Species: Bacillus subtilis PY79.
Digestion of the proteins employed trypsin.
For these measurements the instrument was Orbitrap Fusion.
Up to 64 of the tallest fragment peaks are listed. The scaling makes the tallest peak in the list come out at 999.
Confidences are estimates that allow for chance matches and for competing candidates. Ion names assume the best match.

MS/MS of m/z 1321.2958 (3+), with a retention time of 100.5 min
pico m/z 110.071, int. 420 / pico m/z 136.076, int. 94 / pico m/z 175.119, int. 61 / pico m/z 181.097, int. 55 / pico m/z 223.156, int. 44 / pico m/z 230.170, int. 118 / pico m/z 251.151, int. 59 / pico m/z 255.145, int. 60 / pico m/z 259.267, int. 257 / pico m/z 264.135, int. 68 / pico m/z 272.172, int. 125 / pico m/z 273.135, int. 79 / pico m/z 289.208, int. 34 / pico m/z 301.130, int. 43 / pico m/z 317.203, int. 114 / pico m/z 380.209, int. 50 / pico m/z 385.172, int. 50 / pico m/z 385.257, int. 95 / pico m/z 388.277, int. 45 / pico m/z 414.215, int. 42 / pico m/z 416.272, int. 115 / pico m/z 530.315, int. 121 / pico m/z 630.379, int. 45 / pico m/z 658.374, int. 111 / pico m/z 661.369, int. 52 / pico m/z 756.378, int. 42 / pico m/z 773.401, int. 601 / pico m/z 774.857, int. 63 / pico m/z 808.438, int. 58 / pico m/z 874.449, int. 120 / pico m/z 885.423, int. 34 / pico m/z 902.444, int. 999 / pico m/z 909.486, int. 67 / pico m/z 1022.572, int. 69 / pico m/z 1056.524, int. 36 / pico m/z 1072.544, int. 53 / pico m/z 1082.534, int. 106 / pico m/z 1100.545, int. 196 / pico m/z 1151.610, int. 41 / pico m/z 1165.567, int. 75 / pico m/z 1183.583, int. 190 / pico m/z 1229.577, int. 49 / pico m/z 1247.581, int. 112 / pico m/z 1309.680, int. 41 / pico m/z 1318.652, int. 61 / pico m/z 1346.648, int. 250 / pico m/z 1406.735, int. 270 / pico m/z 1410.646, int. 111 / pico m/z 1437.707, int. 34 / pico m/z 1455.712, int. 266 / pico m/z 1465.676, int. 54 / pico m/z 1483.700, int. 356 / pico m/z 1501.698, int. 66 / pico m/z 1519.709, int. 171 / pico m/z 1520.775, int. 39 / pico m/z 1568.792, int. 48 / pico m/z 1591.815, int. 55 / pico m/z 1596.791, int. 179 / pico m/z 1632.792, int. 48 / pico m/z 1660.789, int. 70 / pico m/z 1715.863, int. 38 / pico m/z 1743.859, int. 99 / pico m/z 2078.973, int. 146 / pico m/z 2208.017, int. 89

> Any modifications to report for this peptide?
Yes, list a TMT 6/10/11-plex tag on the N-terminus and oxidation on M9.

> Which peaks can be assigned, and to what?
175.119 = y1 +R | 272.172 = y2 +P | 385.257 = y3 +I | 661.369 = y5 +FE | 808.438 = y6 +F | 909.486 = y7 +T | 1022.572 = y8 +L | 1151.610 = y9 +E | 1309.680 = y11 +GT | 1406.735 = y12 +P | 1520.775 = y13 +N | 1591.815 = y14 +A | 317.203 = b1 +(tmt)-S | 416.272 = b2 +V | 530.315 = b3 +N | 658.374 = b4 +Q | 773.401 = b5 +D | 902.444 = b6 +E | 1100.545 = b8 +PT | 1247.581 = b9 +M(ox) | 1410.646 = b10 +Y | 1660.789 = b12 +HL | 255.145 = y2-NH3 | 756.378 = b5-NH3 | 885.423 = b6-NH3 | 1082.534 = b8-H2O | 1183.583 = b9-CH4SO | 1229.577 = b9-H2O | 1346.648 = b10-CH4SO | 1483.700 = b11-CH4SO | 1596.791 = b12-CH4SO | 1743.859 = b13-CH4SO | 2078.973 = b16-CH4SO | 2208.017 = b17-CH4SO | 289.208 = a1 | 388.277 = a2 | 630.379 = a4 | 874.449 = a6 | 1072.544 = a8 | 1632.792 = a12 | 223.156 = internal HL-CO | 251.151 = internal HL | 273.135 = internal YH-CO | 301.130 = internal YH | 385.172 = internal PGTE | 414.215 = internal YHL | 110.071 = H immonium | 136.076 = Y immonium | 230.170 = tag ion

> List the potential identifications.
{"(tmt)-SVNQDEPTM(ox)YHLFYGDEVANPGTELTFFEIPR": "99%"}

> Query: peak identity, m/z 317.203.
The ion b1 accounts for m/z 317.203: the first residue (S), charge 1+.

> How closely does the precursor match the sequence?
By calculation the m/z is 1321.2979, which means an error of -1.6 ppm.